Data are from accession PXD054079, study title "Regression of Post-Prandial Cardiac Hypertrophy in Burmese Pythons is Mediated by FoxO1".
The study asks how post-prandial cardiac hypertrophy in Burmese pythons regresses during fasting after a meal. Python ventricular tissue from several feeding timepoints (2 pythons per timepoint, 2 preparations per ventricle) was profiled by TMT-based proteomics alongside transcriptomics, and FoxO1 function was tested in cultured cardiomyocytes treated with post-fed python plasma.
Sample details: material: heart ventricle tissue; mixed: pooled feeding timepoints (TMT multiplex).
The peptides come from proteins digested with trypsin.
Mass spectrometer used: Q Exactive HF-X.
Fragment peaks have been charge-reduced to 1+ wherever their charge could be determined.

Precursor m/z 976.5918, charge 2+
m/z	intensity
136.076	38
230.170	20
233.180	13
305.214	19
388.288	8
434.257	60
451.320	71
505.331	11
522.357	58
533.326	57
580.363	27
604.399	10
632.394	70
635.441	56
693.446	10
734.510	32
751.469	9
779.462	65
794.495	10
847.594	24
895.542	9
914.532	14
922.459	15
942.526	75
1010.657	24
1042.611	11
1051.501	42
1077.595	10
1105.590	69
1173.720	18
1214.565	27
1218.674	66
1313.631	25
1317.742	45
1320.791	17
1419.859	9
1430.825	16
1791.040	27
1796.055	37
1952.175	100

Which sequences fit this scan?
[+304.2071]-EVVFYYLVLAK[+304.2071]
Estimated probability: 0.99

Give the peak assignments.
Imm-Y = 136.076, tag ion = 305.214, b1 = 434.257, y1 = 451.320, a2 = 505.331, y2 = 522.357, b2 = 533.326, a3 = 604.399, b3 = 632.394, y3 = 635.441, y4 = 734.510, a4 = 751.469, b4 = 779.462, y5 = 847.594, a5 = 914.532, b5 = 942.526, y6 = 1010.657, a6 = 1077.595, b6 = 1105.590, y7 = 1173.720, b7 = 1218.674, b8 = 1317.742, y8 = 1320.791, y9 = 1419.859, b9 = 1430.825, precursor = 1952.175

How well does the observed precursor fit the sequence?
The m/z should be 976.5913 in theory, so the error is +0.6 ppm.

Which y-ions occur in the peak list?
y1, y2, y3, y4, y5, y6, y7, y8 and y9.